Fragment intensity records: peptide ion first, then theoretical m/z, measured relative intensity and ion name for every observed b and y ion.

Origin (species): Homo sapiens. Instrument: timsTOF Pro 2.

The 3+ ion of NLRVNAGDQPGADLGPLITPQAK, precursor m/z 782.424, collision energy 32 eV
<pre>
1. 420.720   54 = b8++
2. 434.269   66 = y8++
3. 443.261   68 = y4+
4. 462.779   59 = y9++
5. 483.304   61 = b4+
6. 484.749   65 = b9++
7. 519.321   57 = y10++
8. 533.275   93 = b10++
9. 544.309   56 = y5+
10. 561.786   100 = b11++
11. 576.835   78 = y11++
12. 597.305   58 = b12++
13. 597.347   71 = b5+
14. 654.818   75 = b13++
15. 657.393   29 = y6+
16. 668.384   20 = b6+
17. 689.390   56 = y14++
18. 711.360   50 = b14++
19. 739.871   77 = b15++
20. 770.477   29 = y7+
21. 788.397   56 = b16++
22. 840.432   10 = b8+
23. 867.530   41 = y8+
24. 924.551   54 = y9+
25. 952.005   47 = b19++
26. 968.491   46 = b9+
27. 1037.635   19 = y10+
28. 1100.079   46 = b22++
29. 1152.662   52 = y11+
30. 1223.699   37 = y12+
31. 1377.774   9 = y14+
</pre>

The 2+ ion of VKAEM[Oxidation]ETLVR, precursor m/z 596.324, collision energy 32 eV
<pre>
1. 488.319   71 = y4+
2. 617.362   68 = y5+
3. 764.397   49 = y6+
4. 805.376   43 = b7+
5. 893.440   100 = y7+
6. 918.460   57 = b8+
7. 964.477   73 = y8+
8. 1092.572   34 = y9+
</pre>

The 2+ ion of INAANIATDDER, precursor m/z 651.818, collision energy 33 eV
<pre>
1. 228.134   26 = b2+
2. 299.171   35 = b3+
3. 304.162   27 = y2+
4. 370.208   18 = b4+
5. 419.188   10 = y3+
6. 484.251   46 = b5+
7. 534.215   30 = y4+
8. 597.336   29 = b6+
9. 635.263   55 = y5+
10. 668.373   20 = b7+
11. 706.300   100 = y6+
12. 769.420   15 = b8+
13. 819.384   40 = y7+
14. 933.427   81 = y8+
15. 1004.464   49 = y9+
16. 1075.501   21 = y10+
17. 1189.544   7 = y11+
</pre>

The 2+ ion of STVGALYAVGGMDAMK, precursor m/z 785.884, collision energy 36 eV
<pre>
1. 288.155   89 = b3+
2. 529.298   14 = b6+
3. 652.279   35 = y6+
4. 692.361   46 = b7+
5. 763.398   32 = b8+
6. 808.369   82 = y8+
7. 862.467   91 = b9+
8. 879.406   71 = y9+
9. 919.488   13 = b10+
10. 1042.470   100 = y10+
11. 1155.554   35 = y11+
</pre>

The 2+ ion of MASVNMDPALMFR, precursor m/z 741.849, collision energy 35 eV
<pre>
1. 389.185   100 = b4+
2. 453.228   91 = y3+
3. 503.228   51 = b5+
4. 566.312   34 = y4+
5. 634.269   72 = b6+
6. 637.349   86 = y5+
7. 734.402   71 = y6+
8. 749.296   35 = b7+
9. 849.429   78 = y7+
10. 980.469   49 = y8+
11. 1030.470   29 = b10+
12. 1094.512   33 = y9+
13. 1161.510   53 = b11+
14. 1280.613   30 = y11+
</pre>

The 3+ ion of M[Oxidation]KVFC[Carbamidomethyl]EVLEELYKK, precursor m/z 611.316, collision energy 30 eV
<pre>
1. 512.254   72 = b8++
2. 576.775   74 = b9++
3. 680.398   36 = y5+
4. 779.370   45 = b12++
5. 809.440   100 = y6+
6. 843.417   9 = b13++
7. 910.416   44 = b7+
8. 922.524   29 = y7+
9. 1023.500   15 = b8+
</pre>

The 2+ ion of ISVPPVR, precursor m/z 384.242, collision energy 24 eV
<pre>
1. 274.187   5 = y2+
2. 371.240   21 = y3+
3. 468.293   100 = y4+
4. 567.361   31 = y5+
5. 654.393   58 = y6+
</pre>

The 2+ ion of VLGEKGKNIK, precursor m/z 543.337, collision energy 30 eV
<pre>
1. 260.197   15 = y2+
2. 270.181   18 = b3+
3. 374.240   21 = y3+
4. 399.224   19 = b4+
5. 502.335   12 = y4+
6. 527.319   14 = b5+
7. 559.356   43 = y5+
8. 584.340   22 = b6+
9. 687.451   21 = y6+
10. 712.435   15 = b7+
11. 816.494   34 = y7+
12. 826.478   19 = b8+
13. 873.515   100 = y8+
14. 939.562   13 = b9+
15. 986.599   12 = y9+
</pre>

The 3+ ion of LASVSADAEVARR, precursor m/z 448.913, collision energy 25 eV
<pre>
1. 272.160   9 = b3+
2. 351.206   8 = y6++
3. 444.238   10 = y8++
4. 487.754   11 = y9++
5. 501.326   5 = y4+
6. 529.298   9 = b6+
7. 537.289   15 = y10++
8. 580.805   100 = y11++
9. 585.809   11 = b12++
10. 616.323   14 = y12++
11. 630.368   7 = y5+
12. 644.325   9 = b7+
13. 701.405   8 = y6+
14. 715.362   7 = b8+
15. 816.432   8 = y7+
16. 974.501   4 = y9+
17. 1073.570   6 = y10+
</pre>